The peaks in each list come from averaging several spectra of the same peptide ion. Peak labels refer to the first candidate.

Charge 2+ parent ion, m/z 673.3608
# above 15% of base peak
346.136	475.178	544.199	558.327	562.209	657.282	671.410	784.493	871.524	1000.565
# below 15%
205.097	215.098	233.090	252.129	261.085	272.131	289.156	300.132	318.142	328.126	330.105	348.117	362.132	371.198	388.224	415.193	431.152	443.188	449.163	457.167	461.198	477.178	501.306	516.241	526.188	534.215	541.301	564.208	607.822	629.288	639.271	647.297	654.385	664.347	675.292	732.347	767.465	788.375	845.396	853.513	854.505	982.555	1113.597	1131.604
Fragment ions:
205.097,internal TM-28
215.098,b2
233.090,internal TM
261.085,internal ME
272.131,y2-17
289.156,y2
318.142,a3
328.126,b3-18
330.105,internal MES-18
346.136,b3
348.117,internal MES
362.132,internal TME
371.198,y3-17
388.224,y3
449.163,internal TMES
457.167,b4-18
461.198,internal MESL
475.178,b4
501.306,y4
534.215,a5
541.301,y5-17
544.199,b5-18
558.327,y5
562.209,b5
607.822,y11-18^2
647.297,a6
654.385,y6-17
657.282,b6-18
664.347,parent-18^2
671.410,y6
675.292,b6
767.465,y7-17
784.493,y7
788.375,b7
845.396,b8
853.513,y8-18
854.505,y8-17
871.524,y8
982.555,y9-18
1000.565,y9
1113.597,y10-18
1131.604,y10
Call: [Acetyl]-ATMESLIGLVNR (confidence 99%)
Molecular formula: C57H100N16O19S

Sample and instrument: Biological source: Zea mays. Method used for fragmentation: CID.